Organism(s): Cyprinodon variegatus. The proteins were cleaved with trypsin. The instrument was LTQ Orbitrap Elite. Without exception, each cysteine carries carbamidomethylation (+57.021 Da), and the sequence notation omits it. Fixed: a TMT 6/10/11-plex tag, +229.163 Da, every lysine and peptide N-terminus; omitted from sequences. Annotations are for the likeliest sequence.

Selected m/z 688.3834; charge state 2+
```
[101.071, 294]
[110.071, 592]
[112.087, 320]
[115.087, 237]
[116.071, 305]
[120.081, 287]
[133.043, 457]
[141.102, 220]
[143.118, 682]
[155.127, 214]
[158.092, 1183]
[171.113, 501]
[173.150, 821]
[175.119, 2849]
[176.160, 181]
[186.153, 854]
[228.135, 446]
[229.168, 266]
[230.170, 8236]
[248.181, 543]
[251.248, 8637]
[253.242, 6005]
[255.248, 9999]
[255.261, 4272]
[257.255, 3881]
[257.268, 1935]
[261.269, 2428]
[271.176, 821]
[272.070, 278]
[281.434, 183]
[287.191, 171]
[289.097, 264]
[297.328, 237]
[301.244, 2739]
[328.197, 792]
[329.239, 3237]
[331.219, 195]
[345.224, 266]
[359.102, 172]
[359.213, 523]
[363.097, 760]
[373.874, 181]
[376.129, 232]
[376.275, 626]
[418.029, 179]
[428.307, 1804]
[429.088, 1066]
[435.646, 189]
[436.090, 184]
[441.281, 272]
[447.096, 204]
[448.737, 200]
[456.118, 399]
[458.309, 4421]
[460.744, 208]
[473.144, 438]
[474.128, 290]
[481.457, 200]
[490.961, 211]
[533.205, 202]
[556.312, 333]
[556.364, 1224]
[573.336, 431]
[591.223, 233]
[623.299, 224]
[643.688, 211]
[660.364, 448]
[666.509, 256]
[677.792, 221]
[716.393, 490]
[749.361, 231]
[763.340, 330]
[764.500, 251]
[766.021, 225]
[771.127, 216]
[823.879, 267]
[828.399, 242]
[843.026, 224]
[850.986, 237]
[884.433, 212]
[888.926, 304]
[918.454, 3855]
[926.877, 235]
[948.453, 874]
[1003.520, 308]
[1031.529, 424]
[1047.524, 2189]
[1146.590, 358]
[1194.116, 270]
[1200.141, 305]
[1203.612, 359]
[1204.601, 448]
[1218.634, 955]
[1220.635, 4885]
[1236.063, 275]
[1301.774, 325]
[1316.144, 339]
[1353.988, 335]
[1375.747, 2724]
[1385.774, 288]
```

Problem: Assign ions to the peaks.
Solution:
101.071	imm(Q)
112.087	imm(R-NH3)
133.043	imm(C(cam))
158.092	y1-NH3
175.119	y1
230.170	whole tag
271.176	y2-NH3
301.244	a1
328.197	y3-NH3
329.239	b1
345.224	y3
363.097	CSD internal
376.129	QCS internal
428.307	b2
441.281	y4-NH3
458.309	y4
556.312	y5-NH3
556.364	b3
573.336	y5
660.364	y6
716.393	b4
918.454	b6
948.453	y8
1031.529	b7
1047.524	y9
1375.747	prec

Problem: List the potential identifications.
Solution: VVQCSDLGLR (prob. 0.99)

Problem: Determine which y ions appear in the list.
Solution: y1, y3, y4, y5, y6, y8 and y9.

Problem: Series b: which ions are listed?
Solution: b1, b2, b3, b4, b6 and b7.